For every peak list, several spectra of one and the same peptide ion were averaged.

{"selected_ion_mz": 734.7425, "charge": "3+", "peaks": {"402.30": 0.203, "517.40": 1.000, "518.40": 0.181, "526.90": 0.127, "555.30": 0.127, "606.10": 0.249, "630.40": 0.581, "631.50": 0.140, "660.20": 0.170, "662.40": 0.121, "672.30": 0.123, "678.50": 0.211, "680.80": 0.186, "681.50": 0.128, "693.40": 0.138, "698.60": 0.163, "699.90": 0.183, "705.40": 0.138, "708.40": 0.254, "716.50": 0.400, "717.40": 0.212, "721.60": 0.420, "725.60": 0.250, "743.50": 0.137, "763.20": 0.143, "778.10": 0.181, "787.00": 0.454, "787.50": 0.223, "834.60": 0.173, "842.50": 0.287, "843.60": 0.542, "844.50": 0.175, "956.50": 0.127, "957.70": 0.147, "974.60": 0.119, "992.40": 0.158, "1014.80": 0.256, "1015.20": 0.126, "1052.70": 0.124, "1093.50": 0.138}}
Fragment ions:
402.30  y3
517.40  y4
630.40  y5
743.50  y6
842.50  y7
1052.70  y9
526.90  y9++
555.30  y10++
606.10  y11++
662.40  y12++
763.20  y14++
678.50  b6
992.40  b9
1093.50  b10
680.80  b13++
787.00  b15++
843.60  b16++
1014.80  b19++
974.60  b9-H2O
721.60  b14-H2O++
778.10  b15-H2O++
834.60  b16-H2O++
518.40  y4 isotope
631.50  y5 isotope
Best candidate: LSYNTVNSITGPLVILDNIR - confident, 99%
Modified residues: none
Explained intensity: 68%
Bond coverage: 11 of 19
Protein: V-type proton ATPase subunit B (vma2, P31411)

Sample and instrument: The analysed material came from Schizosaccharomyces pombe. How were the ions fragmented? By CID. Fragment tolerance: 0.5 m/z.